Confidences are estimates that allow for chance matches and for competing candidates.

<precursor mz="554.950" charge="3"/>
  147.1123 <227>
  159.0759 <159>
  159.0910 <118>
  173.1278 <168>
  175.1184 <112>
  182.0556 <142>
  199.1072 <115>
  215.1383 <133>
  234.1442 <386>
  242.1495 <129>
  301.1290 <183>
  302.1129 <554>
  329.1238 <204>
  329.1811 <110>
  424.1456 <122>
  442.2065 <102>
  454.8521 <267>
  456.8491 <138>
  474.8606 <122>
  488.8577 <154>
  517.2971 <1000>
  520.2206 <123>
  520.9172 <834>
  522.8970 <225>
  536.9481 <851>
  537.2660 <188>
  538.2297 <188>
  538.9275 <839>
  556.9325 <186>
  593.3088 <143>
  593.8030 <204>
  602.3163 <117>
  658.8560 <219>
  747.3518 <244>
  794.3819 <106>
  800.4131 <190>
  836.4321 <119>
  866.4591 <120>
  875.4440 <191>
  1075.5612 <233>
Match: [Formyl]-NGFIQSLKDDPSVSK
Confidence in the match: weak, 55%
Other possibilities: none of these (weak, 45%)
Observed mass: 1661.828 Da
Annotated peaks: 147.1123: y1, 182.0556: b2-H2O, 234.1442: y2, 329.1238: b3-H2O, 329.1811: IQS internal, 442.2065: b4-H2O, 517.2971: y5, 593.3088: y11-H2O 2+, 593.8030: y11-NH3 2+, 602.3163: y11 2+, 658.8560: y12 2+, 747.3518: y7, 875.4440: y8, 1075.5612: y10

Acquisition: The material is from Homo sapiens. Conditions of this sample: strain: HEK-293T; material: cells; genotype: transient overexpression of murine AIB1 exon 5 skipped isoform (AIB1∆5); time: 24 h after transfection; treatment: pull-down with anti-AIB1 antibody; extract: AIB1 immunoprecipitate. Digestion enzyme: trypsin. For these measurements the instrument was Orbitrap Fusion Lumos and fragmentation was done by HCD.